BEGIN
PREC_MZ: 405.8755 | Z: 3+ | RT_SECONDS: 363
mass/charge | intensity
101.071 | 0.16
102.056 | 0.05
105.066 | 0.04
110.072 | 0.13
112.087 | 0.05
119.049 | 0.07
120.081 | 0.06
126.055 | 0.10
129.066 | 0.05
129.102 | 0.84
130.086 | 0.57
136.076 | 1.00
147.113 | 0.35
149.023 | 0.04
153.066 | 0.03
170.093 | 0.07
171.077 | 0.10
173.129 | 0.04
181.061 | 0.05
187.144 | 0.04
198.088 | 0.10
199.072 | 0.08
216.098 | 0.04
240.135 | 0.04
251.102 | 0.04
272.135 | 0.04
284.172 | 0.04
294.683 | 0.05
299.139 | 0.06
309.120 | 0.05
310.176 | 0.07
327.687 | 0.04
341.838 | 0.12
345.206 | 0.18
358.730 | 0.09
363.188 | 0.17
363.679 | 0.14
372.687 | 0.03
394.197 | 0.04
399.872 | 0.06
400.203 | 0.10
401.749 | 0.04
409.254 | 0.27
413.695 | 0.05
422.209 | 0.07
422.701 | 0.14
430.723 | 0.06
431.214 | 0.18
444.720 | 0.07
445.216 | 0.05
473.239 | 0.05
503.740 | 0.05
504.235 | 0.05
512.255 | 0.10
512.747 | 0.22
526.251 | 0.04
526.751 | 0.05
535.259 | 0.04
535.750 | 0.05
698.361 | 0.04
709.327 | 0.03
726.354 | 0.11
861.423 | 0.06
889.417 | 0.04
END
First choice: QSQKRDYYK
Estimated probability: 99%
Molecular formula: C53H82N16O17
Calculated mass: 1214.6044 Da
Source protein: DnaJ homolog subfamily C member 3 (Dnajc3, Q91YW3)
Organism: Mus musculus
Order not fixed by the main ion series: Q1-S2, Q3-K4, R5-D6
Assignments: 101.071 -> a1 | 112.087 -> imm(R-17) | 129.102 -> y1-18 | 130.086 -> y1-17 | 136.076 -> imm(Y) | 147.113 -> y1 | 198.088 -> b2-18 | 199.072 -> b2-17 | 216.098 -> b2 | 272.135 -> internal-RD | 310.176 -> y2 | 363.188 -> b6-18^2+ | 363.679 -> b6-17^2+ | 372.687 -> y5^2+ | 399.872 -> precursor-18^3+ | 400.203 -> precursor-17^3+ | 444.720 -> b7-18^2+ | 445.216 -> b7-17^2+ | 473.239 -> y3 | 526.251 -> b8-18^2+ | 526.751 -> b8-18^2+ isotope | 535.259 -> b8^2+ | 726.354 -> b6-17 | 889.417 -> b7-17

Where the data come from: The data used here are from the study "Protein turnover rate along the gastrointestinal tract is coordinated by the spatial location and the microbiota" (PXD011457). Derived from Mus musculus. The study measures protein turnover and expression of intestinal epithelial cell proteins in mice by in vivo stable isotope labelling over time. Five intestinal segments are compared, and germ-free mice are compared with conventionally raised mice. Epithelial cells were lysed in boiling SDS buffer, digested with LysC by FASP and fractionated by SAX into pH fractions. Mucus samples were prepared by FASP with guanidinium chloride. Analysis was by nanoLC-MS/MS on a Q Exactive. Experimental condition: fraction: SAX fraction pH 11. Which fragmentation method? HCD.